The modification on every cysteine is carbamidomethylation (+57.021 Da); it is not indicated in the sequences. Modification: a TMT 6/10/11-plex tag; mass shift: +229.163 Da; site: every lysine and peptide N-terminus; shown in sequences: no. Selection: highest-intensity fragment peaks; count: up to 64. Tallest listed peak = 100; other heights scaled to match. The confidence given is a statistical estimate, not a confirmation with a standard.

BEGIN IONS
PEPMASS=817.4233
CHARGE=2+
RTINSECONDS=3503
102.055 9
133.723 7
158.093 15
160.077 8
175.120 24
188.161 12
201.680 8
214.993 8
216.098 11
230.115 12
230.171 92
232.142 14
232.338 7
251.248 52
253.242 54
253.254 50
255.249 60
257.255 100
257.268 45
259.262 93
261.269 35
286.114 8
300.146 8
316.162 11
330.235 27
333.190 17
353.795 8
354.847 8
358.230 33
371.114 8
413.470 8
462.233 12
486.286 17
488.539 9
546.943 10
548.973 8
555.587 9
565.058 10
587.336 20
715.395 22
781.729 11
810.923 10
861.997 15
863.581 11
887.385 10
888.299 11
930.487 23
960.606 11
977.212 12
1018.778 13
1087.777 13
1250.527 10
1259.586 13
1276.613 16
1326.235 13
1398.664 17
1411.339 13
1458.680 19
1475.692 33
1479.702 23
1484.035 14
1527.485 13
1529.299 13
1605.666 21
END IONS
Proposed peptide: QQTQTNLEETGR
Reliability: near certain
Chemical formula: C63[13C]4H113N20[15N]O26 | Precursor mass error: +3.1 ppm | Cleavages seen: 9 of 11 | Protein match: ATP synthase subunit alpha (MGAL_10B056553, A0A8B6CRC1) | Protein positions: 60-71 | Precursor neutral mass: 1632.832 Da | Specificity: one end was not made by the enzyme | Order not fixed by the main ion series: T5-N6, L7-E8
Interpreted peaks:
  230.171 tag ion
  358.230 b1
  330.235 a1
  175.120 y1
  930.487 b6
  715.395 b4
  587.336 b3
  333.190 y3
  486.286 b2
  1276.613 y11
  158.093 y1-NH3
  232.142 y2
  1259.586 y11-NH3
  462.233 y4
  316.162 y3-NH3
  102.055 Imm-E

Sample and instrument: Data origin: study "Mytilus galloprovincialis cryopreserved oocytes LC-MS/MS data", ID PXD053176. Source organism: Mytilus galloprovincialis. The digestion used trypsin. Source instrument: LTQ Orbitrap Elite.